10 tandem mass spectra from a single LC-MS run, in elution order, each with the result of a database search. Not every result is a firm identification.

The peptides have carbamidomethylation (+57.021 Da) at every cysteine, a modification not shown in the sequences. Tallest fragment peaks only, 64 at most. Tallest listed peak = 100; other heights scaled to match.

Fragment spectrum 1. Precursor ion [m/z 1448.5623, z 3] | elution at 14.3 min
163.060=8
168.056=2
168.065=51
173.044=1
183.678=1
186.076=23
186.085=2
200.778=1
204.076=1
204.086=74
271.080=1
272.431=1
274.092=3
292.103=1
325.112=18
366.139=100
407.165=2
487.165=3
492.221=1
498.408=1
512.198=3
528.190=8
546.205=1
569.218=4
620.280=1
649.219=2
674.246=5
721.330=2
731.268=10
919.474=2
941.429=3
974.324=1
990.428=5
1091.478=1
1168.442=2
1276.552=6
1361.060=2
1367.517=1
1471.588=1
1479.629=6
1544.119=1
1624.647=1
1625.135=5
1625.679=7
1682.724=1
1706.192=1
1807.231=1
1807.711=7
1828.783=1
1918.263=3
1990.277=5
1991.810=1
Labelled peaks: HexNAc-2H2O oxonium (168.065), HexNAc-H2O oxonium (186.076), b2 (186.085), HexNAc oxonium (204.086), NeuAc-H2O oxonium (274.092), NeuAc oxonium (292.103), HexHexNAc oxonium (366.139), y4 (492.221), HexHexNAcFuc oxonium (512.198), Hex2HexNAc oxonium (528.190), y6 (620.280), y7 (721.330), y10 (990.428), y11 (1091.478), Y0 (1276.552), Y1 (1479.629), Y1+Fuc (1625.679), Y2 (1682.724), Y2+Fuc (1828.783)
Candidate peptides:
1. NATPGDTGAGCQK with an N-glycan of about 3065 Da, composition not settled, taking the precursor as the M+2 isotope peak | probable, 90%

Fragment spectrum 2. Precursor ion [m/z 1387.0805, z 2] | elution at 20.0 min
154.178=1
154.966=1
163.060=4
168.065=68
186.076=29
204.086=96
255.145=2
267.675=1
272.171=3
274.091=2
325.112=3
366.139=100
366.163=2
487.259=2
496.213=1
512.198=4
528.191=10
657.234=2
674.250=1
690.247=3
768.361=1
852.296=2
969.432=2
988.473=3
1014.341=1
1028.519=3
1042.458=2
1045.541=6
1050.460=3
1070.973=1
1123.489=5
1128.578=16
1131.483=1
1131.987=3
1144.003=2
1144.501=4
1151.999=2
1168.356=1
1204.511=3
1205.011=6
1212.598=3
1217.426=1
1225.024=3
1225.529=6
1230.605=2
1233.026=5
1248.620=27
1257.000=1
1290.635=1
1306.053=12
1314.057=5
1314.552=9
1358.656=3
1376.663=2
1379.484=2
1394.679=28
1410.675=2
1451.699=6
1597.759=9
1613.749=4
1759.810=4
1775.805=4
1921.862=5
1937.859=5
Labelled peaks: HexNAc-2H2O oxonium (168.065), HexNAc-H2O oxonium (186.076), HexNAc oxonium (204.086), y2-NH3 (255.145), y2 (272.171), HexHexNAc oxonium (366.139), y5 (487.259), HexHexNAcFuc oxonium (512.198), Hex2HexNAc oxonium (528.191), y8-NH3 (768.361), Y5++ (969.432), Y0 (1045.541), Y1 (1248.620), Y1+Fuc (1394.679), Y2 (1451.699), Y2+Fuc (1597.759), Y3 (1613.749), Y4 (1775.805), Y5 (1937.859)
Candidate peptides:
1. FLPSNGSAPR with an N-glycan of about 1728 Da, composition not settled | probable, 90%

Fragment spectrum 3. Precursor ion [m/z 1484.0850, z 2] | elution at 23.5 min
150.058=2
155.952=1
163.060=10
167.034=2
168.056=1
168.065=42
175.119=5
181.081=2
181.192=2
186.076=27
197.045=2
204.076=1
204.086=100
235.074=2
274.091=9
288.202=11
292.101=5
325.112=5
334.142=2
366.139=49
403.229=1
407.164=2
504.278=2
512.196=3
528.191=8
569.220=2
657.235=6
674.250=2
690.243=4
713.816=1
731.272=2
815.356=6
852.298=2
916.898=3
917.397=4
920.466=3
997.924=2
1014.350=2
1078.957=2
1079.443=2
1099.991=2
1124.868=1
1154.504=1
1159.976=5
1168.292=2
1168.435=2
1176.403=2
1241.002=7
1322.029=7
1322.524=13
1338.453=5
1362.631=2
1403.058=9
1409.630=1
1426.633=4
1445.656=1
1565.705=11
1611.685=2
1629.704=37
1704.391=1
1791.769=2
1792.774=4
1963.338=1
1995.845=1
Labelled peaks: HexNAc-2H2O oxonium (168.065), y1 (175.119), HexNAc-H2O oxonium (186.076), HexNAc oxonium (204.086), b2 (235.074), y2 (288.202), b3 (334.142), HexHexNAc oxonium (366.139), y3 (403.229), y4 (504.278), Hex2HexNAc oxonium (528.191), Y0++ (713.816), Y1++ (815.356), Y2++ (916.898), Y2++ 13C (917.397), Y3++ (997.924), Y4++ (1078.957), Y5++ (1159.976), Y0 (1426.633), Y1 (1629.704)
Candidate peptides:
1. M(ox)SVCTDNVTDLR plus an N-glycan near 1541 Da; its composition is open | probable, 90%

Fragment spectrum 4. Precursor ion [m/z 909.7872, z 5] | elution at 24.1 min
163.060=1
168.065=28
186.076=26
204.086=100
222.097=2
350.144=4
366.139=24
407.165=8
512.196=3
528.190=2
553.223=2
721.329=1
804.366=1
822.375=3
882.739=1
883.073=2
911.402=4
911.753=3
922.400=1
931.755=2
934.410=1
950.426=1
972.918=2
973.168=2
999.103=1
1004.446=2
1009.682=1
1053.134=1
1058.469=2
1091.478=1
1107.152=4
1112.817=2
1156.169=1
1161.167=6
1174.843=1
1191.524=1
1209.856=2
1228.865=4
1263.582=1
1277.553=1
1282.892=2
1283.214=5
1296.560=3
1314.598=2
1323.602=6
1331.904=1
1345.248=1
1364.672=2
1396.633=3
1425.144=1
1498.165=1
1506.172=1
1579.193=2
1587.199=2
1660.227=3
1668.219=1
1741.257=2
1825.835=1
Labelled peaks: no ion series assigned
Candidate peptides: no reliable match

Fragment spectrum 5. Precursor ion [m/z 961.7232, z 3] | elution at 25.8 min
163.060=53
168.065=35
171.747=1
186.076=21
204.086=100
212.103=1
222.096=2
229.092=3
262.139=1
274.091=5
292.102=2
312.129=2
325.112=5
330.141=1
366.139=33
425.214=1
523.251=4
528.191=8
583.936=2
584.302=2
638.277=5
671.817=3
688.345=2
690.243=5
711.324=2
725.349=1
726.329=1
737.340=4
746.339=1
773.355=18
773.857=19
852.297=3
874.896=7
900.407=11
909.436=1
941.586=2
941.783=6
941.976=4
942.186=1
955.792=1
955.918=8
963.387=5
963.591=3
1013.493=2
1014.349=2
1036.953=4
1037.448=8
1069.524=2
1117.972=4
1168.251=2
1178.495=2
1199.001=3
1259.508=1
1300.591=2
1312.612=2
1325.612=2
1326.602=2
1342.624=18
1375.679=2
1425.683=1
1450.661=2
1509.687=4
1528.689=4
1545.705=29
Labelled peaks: HexNAc-2H2O oxonium (168.065), HexNAc-H2O oxonium (186.076), HexNAc oxonium (204.086), b2 (229.092), y2 (262.139), b3-H2O (312.129), b3 (330.141), HexHexNAc oxonium (366.139), b4-H2O (425.214), y4 (523.251), Hex2HexNAc oxonium (528.191), y5 (638.277), Y0++ (671.817), y6 (737.340), Y1++ (773.355), Y1++ 13C (773.857), Y2++ (874.896), y7 (900.407), Y3++ (955.918), y8 (1013.493), Y4++ (1036.953), Y4++ 13C (1037.448), Y5++ (1117.972), Y0 (1342.624), Y1 (1545.705)
Candidate peptides:
1. NNTIYVDNFDK carrying about 1541 Da of N-glycan of unsettled composition | probable, 90%

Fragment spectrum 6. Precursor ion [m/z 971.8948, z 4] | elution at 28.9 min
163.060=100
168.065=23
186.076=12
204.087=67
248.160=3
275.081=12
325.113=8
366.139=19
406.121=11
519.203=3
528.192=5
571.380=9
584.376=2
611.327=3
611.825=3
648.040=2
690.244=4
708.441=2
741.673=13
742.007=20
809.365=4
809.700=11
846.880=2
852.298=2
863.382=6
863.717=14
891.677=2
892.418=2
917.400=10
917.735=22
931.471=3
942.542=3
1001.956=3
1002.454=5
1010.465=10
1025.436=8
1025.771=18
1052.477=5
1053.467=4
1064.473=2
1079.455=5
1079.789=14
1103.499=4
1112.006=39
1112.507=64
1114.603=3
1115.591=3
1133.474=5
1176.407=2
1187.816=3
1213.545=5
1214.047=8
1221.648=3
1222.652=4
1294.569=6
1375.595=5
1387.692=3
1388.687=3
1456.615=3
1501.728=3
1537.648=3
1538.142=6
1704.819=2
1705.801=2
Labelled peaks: HexNAc-2H2O oxonium (168.065), HexNAc-H2O oxonium (186.076), HexNAc oxonium (204.087), y2 (248.160), b2 (275.081), HexHexNAc oxonium (366.139), b3 (406.121), b4 (519.203), Hex2HexNAc oxonium (528.192), y5 (571.380), y6 (708.441), Y1+++ (741.673), Y1+++ 13C (742.007), Y2+++ (809.365), Y2+++ 13C (809.700), Y3+++ (863.382), Y3+++ 13C (863.717), Y4+++ (917.400), Y4+++ 13C (917.735), y8 (942.542), Y0++ (1010.465), Y1++ (1112.006), Y1++ 13C (1112.507), Y2++ (1213.545), Y2++ 13C (1214.047), Y3++ (1294.569), Y4++ (1375.595), y13 (1387.692), y13 13C (1388.687), Y5++ (1456.615), y14 (1501.728)
Candidate peptides:
1. CNMIN(HexNAc2Hex9)GTDGDSFHPLITK | probable, 90%
Formula: C155H250N26O84S2; Mass error: -0.8 ppm; Bond coverage: 8 of 17; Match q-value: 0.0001

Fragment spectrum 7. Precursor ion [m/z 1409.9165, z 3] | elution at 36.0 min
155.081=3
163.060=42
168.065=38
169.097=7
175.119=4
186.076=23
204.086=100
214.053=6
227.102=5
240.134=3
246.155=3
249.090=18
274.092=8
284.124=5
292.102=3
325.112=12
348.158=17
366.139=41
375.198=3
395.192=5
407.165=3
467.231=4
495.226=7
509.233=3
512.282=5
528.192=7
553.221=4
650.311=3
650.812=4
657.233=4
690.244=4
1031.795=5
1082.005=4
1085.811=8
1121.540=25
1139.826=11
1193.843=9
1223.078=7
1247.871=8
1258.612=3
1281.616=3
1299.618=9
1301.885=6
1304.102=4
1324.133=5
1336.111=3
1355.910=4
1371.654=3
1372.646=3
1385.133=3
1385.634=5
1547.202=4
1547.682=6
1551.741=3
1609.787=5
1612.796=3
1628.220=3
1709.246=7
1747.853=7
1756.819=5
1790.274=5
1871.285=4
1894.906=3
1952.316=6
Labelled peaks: HexNAc-2H2O oxonium (168.065), HexNAc-H2O oxonium (186.076), HexNAc oxonium (204.086), b2 (249.090), b3 (348.158), HexHexNAc oxonium (366.139), a4 (467.231), b4 (495.226), y4 (512.282), Hex2HexNAc oxonium (528.192), Y1++ (1121.540), Y2++ (1223.078), Y3++ (1304.102), Y4++ (1385.133), Y4++ 13C (1385.634)
Candidate peptides:
1. TM(ox)VFPVMYLNESVHIDK with an N-glycan of about 2189 Da, composition not settled | probable, 90%

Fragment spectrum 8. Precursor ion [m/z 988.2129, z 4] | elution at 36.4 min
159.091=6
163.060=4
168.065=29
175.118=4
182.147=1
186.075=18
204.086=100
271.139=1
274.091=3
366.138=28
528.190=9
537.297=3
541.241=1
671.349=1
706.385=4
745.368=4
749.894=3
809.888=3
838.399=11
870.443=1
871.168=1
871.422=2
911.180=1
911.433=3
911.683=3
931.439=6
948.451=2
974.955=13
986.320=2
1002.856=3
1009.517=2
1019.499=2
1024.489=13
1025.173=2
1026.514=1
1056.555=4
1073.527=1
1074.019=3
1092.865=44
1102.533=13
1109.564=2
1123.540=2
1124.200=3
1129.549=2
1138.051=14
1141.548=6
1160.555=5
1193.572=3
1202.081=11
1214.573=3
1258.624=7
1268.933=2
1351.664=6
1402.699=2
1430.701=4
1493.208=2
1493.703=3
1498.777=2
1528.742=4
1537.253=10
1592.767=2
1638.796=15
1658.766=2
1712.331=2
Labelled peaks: immonium W (159.091), HexNAc-2H2O oxonium (168.065), y1 (175.118), HexNAc-H2O oxonium (186.075), HexNAc oxonium (204.086), b3 (271.139), HexHexNAc oxonium (366.138), Hex2HexNAc oxonium (528.190), y9++ (537.297), b5-NH3 (541.241), b6 (671.349), y6 (706.385), y13++ (745.368), y14++ (809.888), y15++ (838.399), b8 (870.443), Y3++++ (911.180), Y3++++ 13C (911.433), Y3++++ 13C2 (911.683), y16++ (931.439), y17++ (974.955), y18++ (1024.489), Y0+++ (1025.173), y9-NH3 (1056.555), y19++ (1074.019), Y1+++ (1092.865), y20++ (1102.533), y21++ (1138.051), Y1+Fuc+++ (1141.548), Y2+++ (1160.555), y22-NH3++ (1193.572), y22++ (1202.081), Y3+++ (1214.573), y23++ (1258.624), y24++ (1351.664), y26++ (1430.701), Y0++ (1537.253), Y1++ (1638.796), y15-NH3 (1658.766)
Candidate peptides:
1. VNGTWLQAGVVSWGEGCAQPNRPGIYTR plus an N-glycan near 876 Da; its composition is open | probable, 90%

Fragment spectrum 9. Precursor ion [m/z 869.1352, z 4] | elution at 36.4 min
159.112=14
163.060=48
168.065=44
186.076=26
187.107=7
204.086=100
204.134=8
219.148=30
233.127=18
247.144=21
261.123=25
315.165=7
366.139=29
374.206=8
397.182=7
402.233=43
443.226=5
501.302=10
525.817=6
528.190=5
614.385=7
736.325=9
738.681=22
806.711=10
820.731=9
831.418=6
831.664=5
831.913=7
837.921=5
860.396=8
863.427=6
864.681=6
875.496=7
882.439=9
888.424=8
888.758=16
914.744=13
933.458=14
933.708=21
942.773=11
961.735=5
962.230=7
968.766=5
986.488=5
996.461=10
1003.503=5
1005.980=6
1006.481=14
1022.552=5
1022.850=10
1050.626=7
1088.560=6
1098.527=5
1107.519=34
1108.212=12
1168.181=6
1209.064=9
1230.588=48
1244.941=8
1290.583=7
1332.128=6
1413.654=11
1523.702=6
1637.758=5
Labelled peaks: int. SV-CO (159.112), HexNAc-2H2O oxonium (168.065), HexNAc-H2O oxonium (186.076), int. SV (187.107), HexNAc oxonium (204.086), a2 (219.148), int. PY-CO (233.127), b2 (247.144), int. PY (261.123), HexHexNAc oxonium (366.139), int. PYI (374.206), Hex2HexNAc oxonium (528.190), y6 (736.325), Y1+++ (820.731), Y2+++ (888.424), Y2+++ 13C (888.758), Y4+++ (996.461), y18++ (1005.980), y18++ 13C (1006.481), Y1++ (1230.588), Y2++ (1332.128), y15 (1637.758)
Candidate peptides:
1. VFPYISVMVNN(HexNAc2Hex5)GSLSYDHSK | probable, 90%
Formula: C148H229N27O66S; Mass error: +0.1 ppm; Bond coverage: 3 of 19; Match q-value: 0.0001

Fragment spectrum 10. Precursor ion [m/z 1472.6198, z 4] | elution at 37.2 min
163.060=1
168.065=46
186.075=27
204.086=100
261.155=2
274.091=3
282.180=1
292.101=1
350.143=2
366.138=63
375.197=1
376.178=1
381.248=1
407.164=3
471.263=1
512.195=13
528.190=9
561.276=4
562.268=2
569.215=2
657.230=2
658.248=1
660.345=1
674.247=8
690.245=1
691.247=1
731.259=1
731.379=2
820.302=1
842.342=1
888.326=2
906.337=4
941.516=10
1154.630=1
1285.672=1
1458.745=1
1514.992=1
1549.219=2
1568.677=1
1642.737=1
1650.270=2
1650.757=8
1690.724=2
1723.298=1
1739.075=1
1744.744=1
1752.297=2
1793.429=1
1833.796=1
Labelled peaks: no ion series assigned
Candidate peptides: unknown

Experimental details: Digestion enzyme: trypsin. The method of fragmentation was HCD.